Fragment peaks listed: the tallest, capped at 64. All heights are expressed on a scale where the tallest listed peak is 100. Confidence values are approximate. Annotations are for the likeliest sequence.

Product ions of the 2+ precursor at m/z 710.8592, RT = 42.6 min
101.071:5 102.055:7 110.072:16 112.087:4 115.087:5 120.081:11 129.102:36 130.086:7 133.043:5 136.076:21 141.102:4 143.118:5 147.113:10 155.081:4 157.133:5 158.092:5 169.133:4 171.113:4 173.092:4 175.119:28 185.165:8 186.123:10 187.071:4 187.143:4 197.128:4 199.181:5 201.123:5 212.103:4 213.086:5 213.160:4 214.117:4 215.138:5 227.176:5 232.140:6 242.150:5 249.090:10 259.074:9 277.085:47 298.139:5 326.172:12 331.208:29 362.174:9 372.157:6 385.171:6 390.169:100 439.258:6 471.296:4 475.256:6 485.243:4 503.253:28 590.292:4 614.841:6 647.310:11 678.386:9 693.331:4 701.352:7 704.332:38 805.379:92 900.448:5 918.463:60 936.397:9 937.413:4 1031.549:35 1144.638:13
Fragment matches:
175.119  y1 +R
232.140  y2 +G
331.208  y3 +V
590.292  y6 +SGD
647.310  y7 +G
704.332  y8 +G
805.379  y9 +T
1031.549  y11 +LI
1144.638  y12 +L
277.085  b2 +M[Oxidation]E
390.169  b3 +L
503.253  b4 +L
918.463  b9
158.092  y1-NH3
213.086  b2-CH4SO
259.074  b2-H2O
326.172  b3-CH4SO
372.157  b3-H2O
439.258  b4-CH4SO
485.243  b4-H2O
900.448  b9-H2O
249.090  a2
362.174  a3
475.256  a4
187.143  int IT-CO
197.128  int IT-H2O
199.181  int LL-CO
215.138  int IT
227.176  int LL
102.055  imm E
112.087  imm R-NH3
Best match: M[Oxidation]ELLITGGSGDVGR
Posterior probability: 70%
Next best: M[Oxidation]EILITGGSGDVGR, probability 30%
The sequence fits with Ile and with Leu.
Measured neutral mass: 1419.704 Da

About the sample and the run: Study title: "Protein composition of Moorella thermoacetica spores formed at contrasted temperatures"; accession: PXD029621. The specimen is from Moorella thermoacetica ATCC 39073. The sample: strain: ATCC 39073; material: spores; treatment: sporulation at 55 °C; medium: meat liver agar; extract: total spore protein extract. Protein cleavage by trypsin. Spectra were recorded on Exactive Plus using HCD fragmentation.